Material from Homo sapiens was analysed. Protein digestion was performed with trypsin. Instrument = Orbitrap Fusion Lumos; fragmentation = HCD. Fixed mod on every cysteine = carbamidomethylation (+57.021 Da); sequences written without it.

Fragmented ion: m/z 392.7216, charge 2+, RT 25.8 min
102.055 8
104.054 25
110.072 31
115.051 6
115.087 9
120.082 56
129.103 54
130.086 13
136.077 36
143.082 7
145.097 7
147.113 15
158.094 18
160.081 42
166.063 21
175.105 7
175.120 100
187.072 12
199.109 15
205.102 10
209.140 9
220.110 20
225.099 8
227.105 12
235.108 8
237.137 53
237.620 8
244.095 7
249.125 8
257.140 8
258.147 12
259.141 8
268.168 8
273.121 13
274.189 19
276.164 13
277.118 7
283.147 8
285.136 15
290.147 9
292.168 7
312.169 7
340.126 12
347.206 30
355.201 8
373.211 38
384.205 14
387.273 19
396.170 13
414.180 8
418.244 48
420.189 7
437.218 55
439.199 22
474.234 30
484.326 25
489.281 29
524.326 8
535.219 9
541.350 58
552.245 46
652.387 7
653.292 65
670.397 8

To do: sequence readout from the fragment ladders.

The precursor, m/z 392.7216 with charge state 2+, has neutral mass 783.429 Da.

y series, read from the C-terminus, starting from water plus a proton (19.018):
y1 175.120: +156.102 = R
y2 274.189: +99.069 = V
y3 387.273: +113.084 = L/I
y4 484.326: +97.053 = P
y5 541.350: +57.024 = G
y6 670.397: +129.047 = E
Step from the final y ion to the whole peptide (MH+): 114.04 = tentatively N, or G + G

For the b series, read from the N-terminus and start from a proton (1.007):
b 115.051: +114.044 = tentatively N, or G + G
b 244.095: +129.044 = E

Result: [114.044 Da]EGPLVR, incomplete where a mass is shown. L is written for L/I.

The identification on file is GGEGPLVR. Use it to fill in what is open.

The gap of 114.044 is GG, calculated 114.043.
The peptide's calculated mass is 783.424 Da.

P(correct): 0.99
Peak identities: 102.055 = immonium E | 115.051 = b2 | 158.094 = y1-NH3 | 175.120 = y1 | 244.095 = b3 | 268.168 = internal-GPL | 274.189 = y2 | 384.205 = precursor-NH3^2 | 387.273 = y3 | 484.326 = y4 | 524.326 = y5-NH3 | 541.350 = y5 | 652.387 = y6-H2O | 670.397 = y6